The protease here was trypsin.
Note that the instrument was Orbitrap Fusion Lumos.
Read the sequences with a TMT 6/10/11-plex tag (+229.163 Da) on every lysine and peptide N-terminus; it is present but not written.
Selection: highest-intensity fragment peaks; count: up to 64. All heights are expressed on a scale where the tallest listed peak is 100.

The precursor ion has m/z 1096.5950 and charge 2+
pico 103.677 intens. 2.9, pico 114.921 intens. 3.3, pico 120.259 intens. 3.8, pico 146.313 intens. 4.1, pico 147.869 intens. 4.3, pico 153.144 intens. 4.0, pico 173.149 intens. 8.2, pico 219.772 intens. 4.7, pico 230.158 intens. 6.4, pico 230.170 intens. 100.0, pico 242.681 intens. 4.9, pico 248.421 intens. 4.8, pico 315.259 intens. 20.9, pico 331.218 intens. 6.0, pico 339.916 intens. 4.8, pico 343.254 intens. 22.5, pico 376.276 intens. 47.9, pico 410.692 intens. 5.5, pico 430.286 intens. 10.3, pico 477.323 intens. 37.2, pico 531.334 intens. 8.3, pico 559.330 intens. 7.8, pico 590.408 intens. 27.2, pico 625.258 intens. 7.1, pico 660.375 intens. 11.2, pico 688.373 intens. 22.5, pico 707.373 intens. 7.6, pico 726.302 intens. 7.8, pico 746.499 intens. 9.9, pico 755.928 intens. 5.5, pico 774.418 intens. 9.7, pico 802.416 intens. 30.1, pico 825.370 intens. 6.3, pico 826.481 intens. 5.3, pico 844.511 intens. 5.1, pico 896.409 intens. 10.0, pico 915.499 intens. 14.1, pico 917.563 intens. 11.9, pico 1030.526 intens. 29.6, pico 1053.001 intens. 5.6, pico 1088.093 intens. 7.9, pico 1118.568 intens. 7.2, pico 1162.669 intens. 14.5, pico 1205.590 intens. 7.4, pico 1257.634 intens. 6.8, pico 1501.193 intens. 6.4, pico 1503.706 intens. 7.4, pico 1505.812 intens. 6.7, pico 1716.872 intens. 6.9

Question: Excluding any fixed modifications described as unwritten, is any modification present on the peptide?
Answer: No modification to report.

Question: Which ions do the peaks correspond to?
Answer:
m/z 376.28: y1+ +K
m/z 477.32: y2+ +T
m/z 590.41: y3+ +L
m/z 746.50: y5+ +GV
m/z 917.56: y7+ +GN
m/z 1162.67: y10+ +SSA
m/z 343.25: b1+ +L
m/z 430.29: b2+ +S
m/z 559.33: b3+ +E
m/z 688.37: b4+ +E
m/z 802.42: b5+ +N
m/z 915.50: b6+ +I
m/z 1030.53: b7+ +D
m/z 1503.71: b13+
m/z 315.26: a1+
m/z 531.33: a3+
m/z 660.38: a4+
m/z 774.42: a5+
m/z 230.17: whole tag

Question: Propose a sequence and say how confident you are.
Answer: LSEENIDSSAGNGVLTK (99%)

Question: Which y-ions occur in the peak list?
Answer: y1, y2, y3, y5, y7 and y10.